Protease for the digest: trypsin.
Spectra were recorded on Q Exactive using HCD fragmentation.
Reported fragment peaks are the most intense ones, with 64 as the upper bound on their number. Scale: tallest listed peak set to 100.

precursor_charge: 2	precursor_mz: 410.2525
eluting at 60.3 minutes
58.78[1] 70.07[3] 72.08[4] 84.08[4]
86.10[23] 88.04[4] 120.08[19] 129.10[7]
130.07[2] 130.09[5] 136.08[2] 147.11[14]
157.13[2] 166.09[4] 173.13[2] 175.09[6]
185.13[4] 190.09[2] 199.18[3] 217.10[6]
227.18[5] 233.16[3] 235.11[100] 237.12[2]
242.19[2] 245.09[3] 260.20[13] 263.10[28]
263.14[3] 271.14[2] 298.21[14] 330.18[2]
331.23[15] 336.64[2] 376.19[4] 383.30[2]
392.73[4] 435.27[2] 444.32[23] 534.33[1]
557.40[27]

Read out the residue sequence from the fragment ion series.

Precursor (2+) at m/z 410.2525: neutral mass 818.490 Da.

y fragments, read from the C-terminus, starting with one water and one proton (19.018):
y1 147.11: +128.09 = K
y2 260.20: +113.09 = L/I
y3 331.23: +71.03 = A
y4 444.32: +113.09 = L/I
y5 557.40: +113.08 = L/I
MH+ minus the last y ion: 262.10 = a gap that may be D + F, or M + M (this step gives no order)

Reading the b ions from the N-terminus, with a proton (1.007) as the start:
b2 263.10: +262.09 = a gap that may be D + F, or M + M (this step gives no order)
b3 376.19: +113.09 = L/I

Partial sequence: [262.09 Da]LLALK. Leu and Ile weigh the same, so both are written L.

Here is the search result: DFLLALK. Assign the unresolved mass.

262.09 Da is DF, whose residues add up to 262.095.
Calculated mass 818.490 Da; observed 818.490 Da.

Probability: 99%
Peak labels:
- y_1, 147.11
- y_2, 260.20
- y_3, 331.23
- y_4, 444.32
- y_5, 557.40
- b_2, 263.10
- b_3, 376.19
- y_1-H2O, 129.10
- y_1-NH3, 130.09
- y_2-H2O, 242.19
- b_2-H2O, 245.09
- a_1, 88.04
- a_2, 235.11
- LA-CO internal, 157.13
- LA internal, 185.13
- LL-CO internal, 199.18
- LL internal, 227.18
- LLA internal, 298.21
- imm. K-NH3, 84.08
- imm. L/I, 86.10
- imm. F, 120.08